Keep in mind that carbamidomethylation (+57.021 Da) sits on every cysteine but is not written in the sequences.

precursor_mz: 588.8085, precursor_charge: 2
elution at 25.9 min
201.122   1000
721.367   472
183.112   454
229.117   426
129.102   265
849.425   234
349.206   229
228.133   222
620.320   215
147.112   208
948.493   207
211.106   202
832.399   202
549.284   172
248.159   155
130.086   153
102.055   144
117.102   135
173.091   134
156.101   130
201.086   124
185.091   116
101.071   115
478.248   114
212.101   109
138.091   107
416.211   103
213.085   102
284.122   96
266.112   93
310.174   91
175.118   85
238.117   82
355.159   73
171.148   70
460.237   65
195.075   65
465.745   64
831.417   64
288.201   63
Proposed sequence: EVVQTAAETTK
Estimated confidence: 99%
Modified residues: none
Calculated monoisotopic mass: 1175.6034 Da
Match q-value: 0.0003
Organism: Brugia malayi
Precursor neutral mass: 1175.602 Da
Residues whose order the peaks leave open: E1-V2
Interpreted peaks: 201.122 a2 | 721.367 y7 | 229.117 b2 | 129.102 y1-H2O | 849.425 y8 | 349.206 y3 | 228.133 int. VQ | 620.320 y6 | 147.112 y1 | 948.493 y9 | 211.106 b2-H2O | 832.399 y8-NH3 | 549.284 y5 | 248.159 y2 | 130.086 y1-NH3 | 102.055 a1 | 173.091 int. TA | 201.086 int. AE | 101.071 Q immonium | 478.248 y4 | 416.211 y8-H2O^2 | 310.174 b3-H2O | 460.237 y4-H2O | 465.745 y9-H2O^2 | 831.417 y8-H2O

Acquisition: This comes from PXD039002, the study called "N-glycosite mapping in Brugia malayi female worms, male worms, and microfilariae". Sampled organism(s): Brugia malayi. Sample details: material: microfilariae; time: microfilariae; treatment: PNGase F deglycosylation in 18O water; extract: total tryptic peptides (no enrichment). Digestion of the proteins employed trypsin. Peptides were fragmented with HCD and the spectra were recorded on Q Exactive.